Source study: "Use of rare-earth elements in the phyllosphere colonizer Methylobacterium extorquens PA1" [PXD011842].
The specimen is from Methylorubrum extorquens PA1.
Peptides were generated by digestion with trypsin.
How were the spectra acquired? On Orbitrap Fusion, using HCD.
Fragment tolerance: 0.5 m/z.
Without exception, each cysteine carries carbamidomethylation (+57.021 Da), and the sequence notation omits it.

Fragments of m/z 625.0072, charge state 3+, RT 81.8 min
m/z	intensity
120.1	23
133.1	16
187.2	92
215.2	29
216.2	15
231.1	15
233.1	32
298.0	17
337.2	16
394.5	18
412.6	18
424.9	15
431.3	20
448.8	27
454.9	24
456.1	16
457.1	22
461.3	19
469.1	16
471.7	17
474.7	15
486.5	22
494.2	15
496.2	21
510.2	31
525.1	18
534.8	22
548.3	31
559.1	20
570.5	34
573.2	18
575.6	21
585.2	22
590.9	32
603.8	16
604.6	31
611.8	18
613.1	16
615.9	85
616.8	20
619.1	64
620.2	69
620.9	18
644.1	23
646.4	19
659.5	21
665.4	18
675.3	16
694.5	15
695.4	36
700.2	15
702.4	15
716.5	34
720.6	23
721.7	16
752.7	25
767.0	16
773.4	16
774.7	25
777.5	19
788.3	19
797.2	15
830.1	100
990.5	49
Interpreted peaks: 774.7 = y7 | 990.5 = y9 +SE | 496.2 = y9^2 | 659.5 = y12^2 +DLV | 716.5 = y13^2 +N | 773.4 = y14^2 +L | 830.1 = y15^2 +N | 215.2 = b2 +TL | 720.6 = b13-H2O^2 | 187.2 = a2 | 619.1 = precursor-H2O^3
Interpretation: TLNLNDLVSETKELAGR
Estimated confidence: 0.90
Modifications: none
Share of listed intensity explained: 29%
Bond coverage: 6 of 16
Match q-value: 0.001
Neutral mass: 1872.000 Da
Residues the ladder does not order: T1-L2, D6-V8, S9-E10, T11-R17